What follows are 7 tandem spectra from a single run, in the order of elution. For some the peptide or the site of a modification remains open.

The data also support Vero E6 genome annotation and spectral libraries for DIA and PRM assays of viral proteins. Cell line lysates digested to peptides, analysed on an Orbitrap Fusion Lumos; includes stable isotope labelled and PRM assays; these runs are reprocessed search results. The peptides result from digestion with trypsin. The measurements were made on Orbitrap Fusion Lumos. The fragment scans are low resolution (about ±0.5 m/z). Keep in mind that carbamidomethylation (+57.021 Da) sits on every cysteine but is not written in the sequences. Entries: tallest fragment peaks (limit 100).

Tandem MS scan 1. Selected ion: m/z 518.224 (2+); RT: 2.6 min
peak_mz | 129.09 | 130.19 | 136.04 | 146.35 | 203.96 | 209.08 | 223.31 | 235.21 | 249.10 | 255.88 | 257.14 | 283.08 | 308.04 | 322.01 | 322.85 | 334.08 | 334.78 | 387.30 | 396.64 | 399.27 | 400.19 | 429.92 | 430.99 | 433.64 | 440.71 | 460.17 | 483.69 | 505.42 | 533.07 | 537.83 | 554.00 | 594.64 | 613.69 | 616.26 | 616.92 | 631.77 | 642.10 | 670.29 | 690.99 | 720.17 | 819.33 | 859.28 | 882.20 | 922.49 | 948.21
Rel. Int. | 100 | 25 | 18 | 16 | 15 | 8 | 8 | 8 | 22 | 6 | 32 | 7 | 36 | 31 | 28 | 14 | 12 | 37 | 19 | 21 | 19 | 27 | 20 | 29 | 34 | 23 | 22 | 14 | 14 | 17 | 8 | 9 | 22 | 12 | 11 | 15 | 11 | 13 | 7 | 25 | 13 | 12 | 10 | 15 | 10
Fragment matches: no assignments
Top hit: no reliable match

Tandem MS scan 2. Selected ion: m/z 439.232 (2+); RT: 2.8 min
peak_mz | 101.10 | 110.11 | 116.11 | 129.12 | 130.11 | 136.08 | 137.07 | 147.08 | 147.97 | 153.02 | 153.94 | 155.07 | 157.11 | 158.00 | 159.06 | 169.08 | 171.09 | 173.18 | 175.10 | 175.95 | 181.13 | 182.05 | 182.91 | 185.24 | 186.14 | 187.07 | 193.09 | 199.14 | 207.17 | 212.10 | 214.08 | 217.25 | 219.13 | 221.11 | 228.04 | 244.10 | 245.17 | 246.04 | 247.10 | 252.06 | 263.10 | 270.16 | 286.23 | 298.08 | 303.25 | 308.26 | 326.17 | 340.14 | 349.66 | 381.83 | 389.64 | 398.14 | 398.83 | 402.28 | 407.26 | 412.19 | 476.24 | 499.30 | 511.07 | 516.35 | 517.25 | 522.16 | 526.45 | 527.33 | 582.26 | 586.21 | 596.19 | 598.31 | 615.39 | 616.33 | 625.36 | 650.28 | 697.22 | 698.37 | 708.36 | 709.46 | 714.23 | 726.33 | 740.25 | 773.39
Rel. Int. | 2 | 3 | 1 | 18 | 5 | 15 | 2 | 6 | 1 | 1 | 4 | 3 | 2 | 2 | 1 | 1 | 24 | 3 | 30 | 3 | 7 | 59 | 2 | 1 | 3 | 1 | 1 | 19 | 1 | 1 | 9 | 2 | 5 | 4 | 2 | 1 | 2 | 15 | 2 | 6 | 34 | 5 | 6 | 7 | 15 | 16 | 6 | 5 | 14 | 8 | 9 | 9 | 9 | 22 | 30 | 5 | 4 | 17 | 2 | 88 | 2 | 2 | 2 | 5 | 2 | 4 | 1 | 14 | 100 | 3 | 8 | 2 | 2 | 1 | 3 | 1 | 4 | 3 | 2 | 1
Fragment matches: 175.10 [y1], 246.04 [b2-NH3], 263.10 [b2], 286.23 [y2-NH3], 303.25 [y2], 308.26 [y5++], 381.83 [y6++], 402.28 [y3], 476.24 [b4], 499.30 [y4-NH3], 516.35 [y4], 517.25 [y4 iso1], 598.31 [y5-NH3], 615.39 [y5], 616.33 [y5 iso1]
Top hit: DM[+15.9949]VNVKR
Estimated confidence: confident
Alternative assignments: none
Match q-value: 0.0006

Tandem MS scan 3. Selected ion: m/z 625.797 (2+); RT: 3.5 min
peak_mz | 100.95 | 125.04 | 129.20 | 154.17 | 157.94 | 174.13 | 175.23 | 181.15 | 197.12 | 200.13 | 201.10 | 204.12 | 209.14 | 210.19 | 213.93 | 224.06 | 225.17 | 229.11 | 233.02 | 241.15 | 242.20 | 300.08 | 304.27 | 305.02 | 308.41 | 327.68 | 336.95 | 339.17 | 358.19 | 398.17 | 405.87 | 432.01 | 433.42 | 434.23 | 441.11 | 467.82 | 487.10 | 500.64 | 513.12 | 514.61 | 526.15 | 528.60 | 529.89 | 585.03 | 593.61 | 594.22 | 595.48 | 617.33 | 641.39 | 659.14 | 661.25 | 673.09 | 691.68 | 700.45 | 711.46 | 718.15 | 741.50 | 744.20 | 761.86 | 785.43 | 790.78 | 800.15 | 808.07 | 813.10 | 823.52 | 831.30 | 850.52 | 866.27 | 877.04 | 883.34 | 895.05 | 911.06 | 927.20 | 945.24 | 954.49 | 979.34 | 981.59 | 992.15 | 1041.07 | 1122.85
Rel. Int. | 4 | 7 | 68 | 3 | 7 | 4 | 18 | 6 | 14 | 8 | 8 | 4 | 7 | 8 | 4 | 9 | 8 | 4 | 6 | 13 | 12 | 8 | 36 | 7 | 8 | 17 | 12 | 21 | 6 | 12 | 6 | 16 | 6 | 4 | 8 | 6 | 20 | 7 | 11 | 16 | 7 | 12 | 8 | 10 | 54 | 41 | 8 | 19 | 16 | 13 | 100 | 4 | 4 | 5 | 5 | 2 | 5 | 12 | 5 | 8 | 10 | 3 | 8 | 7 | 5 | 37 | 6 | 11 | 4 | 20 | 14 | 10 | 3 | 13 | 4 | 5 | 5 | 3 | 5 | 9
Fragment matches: 175.23 [y1], 224.06 [b2-H2O], 304.27 [y2], 339.17 [b3-NH3], 661.25 [y5]
Top hit: KLNSM[+15.9949]PMEER
Estimated confidence: confident
Alternative assignments: none
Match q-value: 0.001

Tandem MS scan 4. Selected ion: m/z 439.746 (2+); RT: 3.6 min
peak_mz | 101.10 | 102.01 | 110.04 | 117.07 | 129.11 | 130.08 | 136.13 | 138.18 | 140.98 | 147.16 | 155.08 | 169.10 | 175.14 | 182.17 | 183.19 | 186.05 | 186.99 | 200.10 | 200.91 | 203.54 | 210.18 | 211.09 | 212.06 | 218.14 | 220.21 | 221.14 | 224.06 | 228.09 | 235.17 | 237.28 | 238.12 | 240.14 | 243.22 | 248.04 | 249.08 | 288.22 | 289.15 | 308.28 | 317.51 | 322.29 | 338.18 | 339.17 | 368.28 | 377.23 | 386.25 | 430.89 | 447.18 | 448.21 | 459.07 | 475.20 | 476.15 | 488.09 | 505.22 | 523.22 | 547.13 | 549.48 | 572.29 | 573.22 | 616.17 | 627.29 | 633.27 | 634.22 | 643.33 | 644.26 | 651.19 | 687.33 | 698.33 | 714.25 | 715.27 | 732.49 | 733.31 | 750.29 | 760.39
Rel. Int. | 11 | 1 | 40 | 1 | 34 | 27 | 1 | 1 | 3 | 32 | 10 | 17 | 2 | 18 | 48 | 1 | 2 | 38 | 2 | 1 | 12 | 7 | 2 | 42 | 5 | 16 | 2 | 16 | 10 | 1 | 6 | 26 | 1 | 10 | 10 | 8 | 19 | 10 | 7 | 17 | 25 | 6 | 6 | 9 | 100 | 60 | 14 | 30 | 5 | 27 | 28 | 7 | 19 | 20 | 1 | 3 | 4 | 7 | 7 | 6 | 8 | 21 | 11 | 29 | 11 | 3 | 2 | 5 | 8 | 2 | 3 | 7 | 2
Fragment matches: 101.10 [a1], 129.11 [y1-H2O], 147.16 [y1], 200.10 [a2], 210.18 [b2-H2O], 228.09 [b2], 430.89 [precursor-H2O++], 448.21 [b4], 634.22 [y6-NH3], 651.19 [y6], 714.25 [b7-H2O], 715.27 [b7-NH3], 733.31 [y7-NH3], 750.29 [y7]
Top hit: QVYGARGK
Estimated confidence: probable
Alternative assignments: none
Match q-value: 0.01

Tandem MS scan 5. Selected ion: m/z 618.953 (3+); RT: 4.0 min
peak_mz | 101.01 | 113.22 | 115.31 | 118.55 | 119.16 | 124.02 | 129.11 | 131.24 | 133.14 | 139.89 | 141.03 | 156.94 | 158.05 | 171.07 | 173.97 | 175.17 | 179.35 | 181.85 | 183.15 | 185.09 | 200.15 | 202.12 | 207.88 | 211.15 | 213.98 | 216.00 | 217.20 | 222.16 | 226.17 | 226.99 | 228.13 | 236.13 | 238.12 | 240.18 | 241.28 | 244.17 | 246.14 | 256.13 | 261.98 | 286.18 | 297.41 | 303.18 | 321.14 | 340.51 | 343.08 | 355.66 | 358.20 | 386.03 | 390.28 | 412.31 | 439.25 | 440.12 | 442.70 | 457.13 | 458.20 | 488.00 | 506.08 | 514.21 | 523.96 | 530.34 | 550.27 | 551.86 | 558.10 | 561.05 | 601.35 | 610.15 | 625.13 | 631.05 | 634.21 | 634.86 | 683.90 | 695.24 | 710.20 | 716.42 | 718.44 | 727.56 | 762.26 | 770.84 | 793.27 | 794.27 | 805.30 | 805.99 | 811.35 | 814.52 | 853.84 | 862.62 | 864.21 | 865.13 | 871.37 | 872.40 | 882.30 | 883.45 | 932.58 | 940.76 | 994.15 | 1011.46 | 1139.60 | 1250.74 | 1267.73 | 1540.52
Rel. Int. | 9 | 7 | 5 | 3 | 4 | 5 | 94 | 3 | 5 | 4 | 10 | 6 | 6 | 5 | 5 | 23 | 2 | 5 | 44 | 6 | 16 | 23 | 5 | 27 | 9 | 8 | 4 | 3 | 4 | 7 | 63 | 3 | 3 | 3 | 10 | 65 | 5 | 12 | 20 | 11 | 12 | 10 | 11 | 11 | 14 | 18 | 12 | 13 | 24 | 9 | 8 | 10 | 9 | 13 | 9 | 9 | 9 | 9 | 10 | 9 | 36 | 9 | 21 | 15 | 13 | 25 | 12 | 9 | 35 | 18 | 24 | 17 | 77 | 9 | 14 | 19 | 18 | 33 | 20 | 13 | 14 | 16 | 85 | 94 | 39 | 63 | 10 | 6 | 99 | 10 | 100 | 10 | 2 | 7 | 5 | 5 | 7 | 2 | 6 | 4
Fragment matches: 175.17 [y1], 200.15 [a2], 211.15 [b2-NH3], 228.13 [b2], 286.18 [y2-NH3], 303.18 [y2], 355.66 [y5++], 390.28 [y3], 506.08 [y8++], 550.27 [y4], 634.21 [y10++], 683.90 [y11++], 710.20 [y5], 716.42 [b7], 718.44 [y12-H2O++], 727.56 [y12++], 770.84 [y13++], 793.27 [y6-H2O], 811.35 [y6], 814.52 [y14++], 862.62 [y15-H2O++], 871.37 [y15++], 882.30 [y7], 883.45 [y7 iso1], 1011.46 [y8], 1139.60 [y9]
Top hit: INSSSVKQEATCCSQR
Estimated confidence: confident
Alternative assignments: none
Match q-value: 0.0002

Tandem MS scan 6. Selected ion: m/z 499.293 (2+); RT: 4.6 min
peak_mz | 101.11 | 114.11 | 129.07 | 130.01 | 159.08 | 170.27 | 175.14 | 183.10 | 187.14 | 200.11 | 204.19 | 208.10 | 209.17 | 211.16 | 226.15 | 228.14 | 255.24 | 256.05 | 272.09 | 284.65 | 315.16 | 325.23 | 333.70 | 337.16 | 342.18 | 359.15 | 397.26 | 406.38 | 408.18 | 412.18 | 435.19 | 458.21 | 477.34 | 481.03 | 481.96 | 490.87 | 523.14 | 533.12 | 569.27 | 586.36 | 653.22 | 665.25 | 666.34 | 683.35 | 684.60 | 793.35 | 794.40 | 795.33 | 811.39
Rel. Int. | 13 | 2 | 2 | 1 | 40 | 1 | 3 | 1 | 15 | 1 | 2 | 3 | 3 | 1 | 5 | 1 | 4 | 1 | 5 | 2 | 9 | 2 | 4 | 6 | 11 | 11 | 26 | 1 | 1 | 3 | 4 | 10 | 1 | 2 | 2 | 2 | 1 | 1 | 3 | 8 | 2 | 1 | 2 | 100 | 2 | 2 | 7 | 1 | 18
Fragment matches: 159.08 [a2], 175.14 [y1], 187.14 [b2], 315.16 [b3], 342.18 [y7++], 412.18 [b4], 458.21 [y4], 569.27 [y6-NH3], 586.36 [y6], 666.34 [y7-NH3], 683.35 [y7], 794.40 [y8-NH3], 795.33 [y8-NH3 iso1], 811.39 [y8]
Top hit: EGKPAGLLGR
Estimated confidence: possible
Alternative assignments: EGKAPGLLGR - unlikely

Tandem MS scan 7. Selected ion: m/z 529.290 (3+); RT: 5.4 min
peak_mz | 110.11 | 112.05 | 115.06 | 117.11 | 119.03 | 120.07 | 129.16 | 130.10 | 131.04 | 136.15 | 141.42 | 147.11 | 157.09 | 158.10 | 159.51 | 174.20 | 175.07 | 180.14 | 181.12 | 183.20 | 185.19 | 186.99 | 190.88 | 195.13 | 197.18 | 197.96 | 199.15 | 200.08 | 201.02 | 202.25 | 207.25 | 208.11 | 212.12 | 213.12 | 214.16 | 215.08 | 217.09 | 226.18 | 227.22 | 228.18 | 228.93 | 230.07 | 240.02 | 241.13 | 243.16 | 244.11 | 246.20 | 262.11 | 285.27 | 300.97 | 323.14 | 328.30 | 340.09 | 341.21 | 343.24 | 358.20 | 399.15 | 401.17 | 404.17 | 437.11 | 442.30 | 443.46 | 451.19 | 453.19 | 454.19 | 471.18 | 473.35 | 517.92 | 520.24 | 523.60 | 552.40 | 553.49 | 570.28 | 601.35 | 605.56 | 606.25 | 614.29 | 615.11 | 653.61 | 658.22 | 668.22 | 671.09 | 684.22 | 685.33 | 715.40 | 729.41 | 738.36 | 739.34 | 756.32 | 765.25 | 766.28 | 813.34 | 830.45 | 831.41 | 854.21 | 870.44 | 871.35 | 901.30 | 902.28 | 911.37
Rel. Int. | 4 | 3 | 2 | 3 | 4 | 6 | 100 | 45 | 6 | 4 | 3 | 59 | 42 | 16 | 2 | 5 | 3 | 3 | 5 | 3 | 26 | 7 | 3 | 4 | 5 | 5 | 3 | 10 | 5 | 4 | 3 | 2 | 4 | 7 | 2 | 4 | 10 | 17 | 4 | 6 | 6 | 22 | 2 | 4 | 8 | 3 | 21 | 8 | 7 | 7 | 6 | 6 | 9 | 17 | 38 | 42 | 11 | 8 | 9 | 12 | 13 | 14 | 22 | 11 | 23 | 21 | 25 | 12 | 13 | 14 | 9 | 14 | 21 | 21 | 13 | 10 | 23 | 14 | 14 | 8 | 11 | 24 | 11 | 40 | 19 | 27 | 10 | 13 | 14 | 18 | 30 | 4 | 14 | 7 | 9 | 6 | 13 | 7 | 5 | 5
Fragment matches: 129.16 [y1-H2O], 147.11 [y1], 215.08 [a2], 243.16 [b2], 246.20 [y2], 340.09 [b3-H2O], 341.21 [y3-H2O or b3-NH3], 343.24 [b6++], 358.20 [b3 or y6++], 451.19 [y8++], 453.19 [b4-H2O], 454.19 [b4-NH3], 471.18 [b4], 473.35 [y4], 523.60 [precursor-H2O+++], 570.28 [b5], 601.35 [y5], 614.29 [b11++], 671.09 [b12++], 685.33 [b6], 715.40 [y6], 729.41 [y13++], 738.36 [b7-H2O], 756.32 [b7], 830.45 [y7], 831.41 [y7 iso1], 871.35 [b8]
Top hit: KNDLVDADNKNLVK
Estimated confidence: confident
Alternative assignments: none
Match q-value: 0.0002